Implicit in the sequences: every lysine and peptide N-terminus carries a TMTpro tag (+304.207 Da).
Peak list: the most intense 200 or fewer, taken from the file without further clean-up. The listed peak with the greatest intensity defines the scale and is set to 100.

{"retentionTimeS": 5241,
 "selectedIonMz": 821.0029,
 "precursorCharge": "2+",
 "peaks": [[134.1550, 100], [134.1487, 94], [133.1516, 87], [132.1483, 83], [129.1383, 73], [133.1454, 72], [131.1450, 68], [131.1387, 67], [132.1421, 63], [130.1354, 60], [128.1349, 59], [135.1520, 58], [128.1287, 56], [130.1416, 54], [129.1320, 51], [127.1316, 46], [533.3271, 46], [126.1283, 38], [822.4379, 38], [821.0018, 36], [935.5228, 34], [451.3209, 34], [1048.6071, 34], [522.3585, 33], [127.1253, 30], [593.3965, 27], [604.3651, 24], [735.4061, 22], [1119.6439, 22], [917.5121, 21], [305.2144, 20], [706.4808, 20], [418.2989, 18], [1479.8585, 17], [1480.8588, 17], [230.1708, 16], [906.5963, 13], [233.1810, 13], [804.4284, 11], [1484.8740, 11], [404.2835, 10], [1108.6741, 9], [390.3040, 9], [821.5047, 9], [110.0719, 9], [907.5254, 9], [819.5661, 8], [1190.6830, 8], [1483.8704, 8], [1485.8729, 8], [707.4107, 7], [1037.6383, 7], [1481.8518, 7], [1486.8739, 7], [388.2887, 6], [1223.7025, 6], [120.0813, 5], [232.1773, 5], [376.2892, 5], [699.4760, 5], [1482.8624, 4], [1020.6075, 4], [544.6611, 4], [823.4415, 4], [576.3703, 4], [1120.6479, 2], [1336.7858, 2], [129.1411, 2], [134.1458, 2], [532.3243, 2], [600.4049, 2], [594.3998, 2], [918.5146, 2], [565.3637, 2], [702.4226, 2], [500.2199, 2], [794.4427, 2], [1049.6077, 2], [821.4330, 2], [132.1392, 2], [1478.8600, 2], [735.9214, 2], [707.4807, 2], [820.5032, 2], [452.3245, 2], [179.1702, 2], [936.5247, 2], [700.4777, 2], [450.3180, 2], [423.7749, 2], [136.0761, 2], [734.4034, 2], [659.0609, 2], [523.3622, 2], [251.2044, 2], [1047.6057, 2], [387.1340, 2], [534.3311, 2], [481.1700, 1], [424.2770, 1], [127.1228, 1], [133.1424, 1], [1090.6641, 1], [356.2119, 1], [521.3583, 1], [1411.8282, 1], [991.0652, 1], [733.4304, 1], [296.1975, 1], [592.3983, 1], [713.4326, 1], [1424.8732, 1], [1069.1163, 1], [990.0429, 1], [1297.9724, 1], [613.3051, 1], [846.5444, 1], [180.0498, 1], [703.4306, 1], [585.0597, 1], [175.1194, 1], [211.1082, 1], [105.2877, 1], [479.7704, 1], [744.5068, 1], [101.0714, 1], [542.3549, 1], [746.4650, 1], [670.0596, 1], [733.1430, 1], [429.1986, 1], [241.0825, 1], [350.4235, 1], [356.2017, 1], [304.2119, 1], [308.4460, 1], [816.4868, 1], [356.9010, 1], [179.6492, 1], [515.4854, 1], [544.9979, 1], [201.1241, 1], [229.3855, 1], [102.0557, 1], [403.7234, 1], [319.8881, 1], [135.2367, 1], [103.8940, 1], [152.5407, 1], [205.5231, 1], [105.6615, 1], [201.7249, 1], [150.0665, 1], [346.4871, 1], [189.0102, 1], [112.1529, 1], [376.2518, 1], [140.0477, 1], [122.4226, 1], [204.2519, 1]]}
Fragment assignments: y1+ 451.3209, y2+ 522.3585, y3+ 593.3965, y4+ 706.4808, y6+ 906.5963, y7+ 1037.6383, y8+ 1108.6741, y9+ 1223.7025, b1+ 418.2989, b2+ 533.3271, b3+ 604.3651, b4+ 735.4061, b6+ 935.5228, b7+ 1048.6071, b8+ 1119.6439, b9+ 1190.6830, y7-NH3+ 1020.6075, y8-H2O+ 1090.6641, b5-H2O+ 804.4284, b6-H2O+ 917.5121, a1+ 390.3040, a3+ 576.3703, a4+ 707.4107, a6+ 907.5254, precursor++ 821.0018, internal SL 201.1241, intact tag 305.2144, reporter 126.1283, reporter 127.1228, reporter 127.1253, reporter 127.1316, reporter 128.1287, reporter 128.1349, reporter 129.1320, reporter 129.1383, reporter 129.1411, reporter 130.1354, reporter 130.1416, reporter 131.1387, reporter 131.1450, reporter 132.1392, reporter 132.1421, reporter 132.1483, reporter 133.1424, reporter 133.1454, reporter 133.1516, reporter 134.1458, reporter 134.1487, reporter 134.1550, reporter 135.1520, y1+ isotope 452.3245, y2+ isotope 523.3622, b2+ isotope 534.3311, y3+ isotope 594.3998, y4+ isotope 707.4807, precursor++ isotope 821.5047, b6-H2O+ isotope 918.5146, b6+ isotope 936.5247, b7+ isotope 1049.6077, b8+ isotope 1120.6479
ID: LDAMSLLAAK
Match confidence: 0.99
Modified residues: only the fixed ones
Chemical formula: C61[13C]14H131N13[15N]4O20S
Calculated mass: 1639.9828 Da
Share of listed intensity explained: 84%
Protein's organism: Mus musculus
Observed mass: 1639.991 Da
Order not fixed by the main ion series: S5-L6

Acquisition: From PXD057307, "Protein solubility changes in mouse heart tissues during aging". Material from Mus musculus was analysed. Sample details: material: heart tissue; fraction: 40. The protease used was trypsin. Instrument: Q Exactive HF, HCD.